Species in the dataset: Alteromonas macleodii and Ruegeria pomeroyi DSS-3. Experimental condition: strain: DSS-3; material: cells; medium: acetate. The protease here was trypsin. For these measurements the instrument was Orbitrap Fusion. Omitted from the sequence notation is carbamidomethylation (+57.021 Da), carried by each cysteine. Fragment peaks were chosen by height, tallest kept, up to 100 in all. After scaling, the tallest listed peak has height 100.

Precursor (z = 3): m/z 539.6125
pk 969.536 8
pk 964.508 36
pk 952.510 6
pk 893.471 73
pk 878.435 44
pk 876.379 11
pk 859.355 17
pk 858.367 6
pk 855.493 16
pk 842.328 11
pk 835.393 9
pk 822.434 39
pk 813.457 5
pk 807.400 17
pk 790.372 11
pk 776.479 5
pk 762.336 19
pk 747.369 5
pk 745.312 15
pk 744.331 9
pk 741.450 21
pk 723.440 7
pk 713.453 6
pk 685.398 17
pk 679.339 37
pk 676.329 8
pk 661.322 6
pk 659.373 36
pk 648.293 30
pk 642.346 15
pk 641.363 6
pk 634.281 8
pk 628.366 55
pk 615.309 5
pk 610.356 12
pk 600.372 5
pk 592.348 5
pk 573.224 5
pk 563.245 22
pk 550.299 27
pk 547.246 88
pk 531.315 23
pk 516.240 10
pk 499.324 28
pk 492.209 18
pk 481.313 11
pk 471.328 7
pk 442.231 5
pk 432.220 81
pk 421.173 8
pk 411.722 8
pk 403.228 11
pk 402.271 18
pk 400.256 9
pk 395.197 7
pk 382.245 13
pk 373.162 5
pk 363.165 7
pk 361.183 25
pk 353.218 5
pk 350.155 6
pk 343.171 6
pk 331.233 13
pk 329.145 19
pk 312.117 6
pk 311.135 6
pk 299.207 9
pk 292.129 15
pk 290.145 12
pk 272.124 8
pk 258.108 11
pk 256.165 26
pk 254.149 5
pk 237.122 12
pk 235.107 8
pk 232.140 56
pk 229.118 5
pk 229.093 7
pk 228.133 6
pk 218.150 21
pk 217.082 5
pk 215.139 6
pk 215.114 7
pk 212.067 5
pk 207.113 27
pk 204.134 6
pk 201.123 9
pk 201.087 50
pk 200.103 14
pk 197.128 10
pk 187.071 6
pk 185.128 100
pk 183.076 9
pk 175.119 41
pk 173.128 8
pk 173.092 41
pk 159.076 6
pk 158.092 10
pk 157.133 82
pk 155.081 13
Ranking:
1) KGLTVEINNTDAEGR - 0.99
Formula: C66H113N21O26; Error: -0.6 ppm; Bond coverage: 12 of 14; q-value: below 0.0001; Protein's organism: Ruegeria pomeroyi; Precursor neutral mass: 1615.816 Da; Order taken from the database: K1-L3
Marked peaks: y1 at 175.119, y2 at 232.140, y3 at 361.183, y4 at 432.220, y5 at 547.246, y6 at 648.293, y7 at 762.336, y8 at 876.379, b3 at 299.207, b4 at 400.256, b5 at 499.324, b6 at 628.366, b7 at 741.450, b8 at 855.493, b9 at 969.536, y1-NH3 at 158.092, y2-NH3 at 215.114, y3-H2O at 343.171, y7-H2O at 744.331, y7-NH3 at 745.312, y7-NH3++ at 373.162, y8-H2O at 858.367, y8-NH3 at 859.355, b4-H2O at 382.245, b5-H2O at 481.313, b6-H2O at 610.356, b7-H2O at 723.440, b9-NH3 at 952.510, a5 at 471.328, a6 at 600.372, a7 at 713.453, AEG internal at 258.108
Likely co-fragmented peptide: LAAYQEAIAK, charge 2, m/z 539.30; its peaks: b2 at 185.128, y2 at 218.150, b3 at 256.165, y3 at 331.233, y4 at 402.271, y5 at 531.315, y6 at 659.373, b6 at 676.329, b7 at 747.369, y7 at 822.434, y8 at 893.471, y9 at 964.508